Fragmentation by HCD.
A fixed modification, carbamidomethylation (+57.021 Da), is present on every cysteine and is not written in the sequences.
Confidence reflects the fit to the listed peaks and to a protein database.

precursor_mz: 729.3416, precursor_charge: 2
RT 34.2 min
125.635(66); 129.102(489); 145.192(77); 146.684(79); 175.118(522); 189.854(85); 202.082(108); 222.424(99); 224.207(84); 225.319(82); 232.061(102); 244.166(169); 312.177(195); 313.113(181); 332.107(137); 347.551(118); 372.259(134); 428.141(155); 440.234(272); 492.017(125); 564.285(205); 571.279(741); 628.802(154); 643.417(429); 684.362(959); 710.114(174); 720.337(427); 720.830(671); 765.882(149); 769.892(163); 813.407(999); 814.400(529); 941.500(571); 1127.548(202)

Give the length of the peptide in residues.
Number of residues: 13.

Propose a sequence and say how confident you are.
GGSEDAKEIMQHR (confidence 0.99)

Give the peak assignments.
175.118	y1
202.082	b3
312.177	y2
313.113	b4-H2O
332.107	internal-SED
428.141	b5-H2O
440.234	y3
564.285	y9^2
571.279	y4
628.802	y10^2
684.362	y5
720.337	precursor-H2O^2
720.830	precursor-NH3^2
813.407	y6
941.500	y7
1127.548	y9

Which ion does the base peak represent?
Identity of m/z 813.407: y6 - the last 6 residues (EIMQHR), charge 1+.

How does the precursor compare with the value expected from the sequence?
Calculation gives m/z 729.3437, hence an error of -2.9 ppm.